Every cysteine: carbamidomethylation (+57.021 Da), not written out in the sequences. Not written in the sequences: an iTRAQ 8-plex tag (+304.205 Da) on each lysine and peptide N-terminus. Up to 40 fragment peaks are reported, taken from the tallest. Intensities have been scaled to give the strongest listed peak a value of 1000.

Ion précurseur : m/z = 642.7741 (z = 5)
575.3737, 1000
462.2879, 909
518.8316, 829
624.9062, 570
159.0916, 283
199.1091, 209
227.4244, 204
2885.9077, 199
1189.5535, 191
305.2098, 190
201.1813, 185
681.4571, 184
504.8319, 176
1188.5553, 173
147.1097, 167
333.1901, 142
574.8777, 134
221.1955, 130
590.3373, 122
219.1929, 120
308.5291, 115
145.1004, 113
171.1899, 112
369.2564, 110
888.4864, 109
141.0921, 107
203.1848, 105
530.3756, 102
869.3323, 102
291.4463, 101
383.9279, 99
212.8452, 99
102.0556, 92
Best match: KGEILVIVEKPEEQWWSAR (good, 90%)
Chemical formula: C127[13C]21H237N36[15N]3O39
Calculated monoisotopic mass: 3208.8376 Da
Share of listed intensity explained: 62%
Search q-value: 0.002
Neutral mass: 3208.834 Da
Residues whose order the peaks leave open: G2-E3, V8-K10, P11-W16, S17-R19
What each peak is:
102.0556	imm E
159.0916	imm W
305.2098	intact tag
333.1901	y3
369.2564	b1²⁺
462.2879	b3²⁺
518.8316	b4²⁺
575.3737	b5²⁺
624.9062	b6²⁺
681.4571	b7²⁺
1188.5553	y9
1189.5535	y9+i

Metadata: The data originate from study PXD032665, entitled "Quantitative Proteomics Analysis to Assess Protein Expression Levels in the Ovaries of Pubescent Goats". Species: Capra hircus. Recorded for this sample: strain: Anhui white goat; material: ovary; itraq mix: prepubertal and pubertal ovaries. Protease: trypsin. The measurements were made on Q Exactive HF.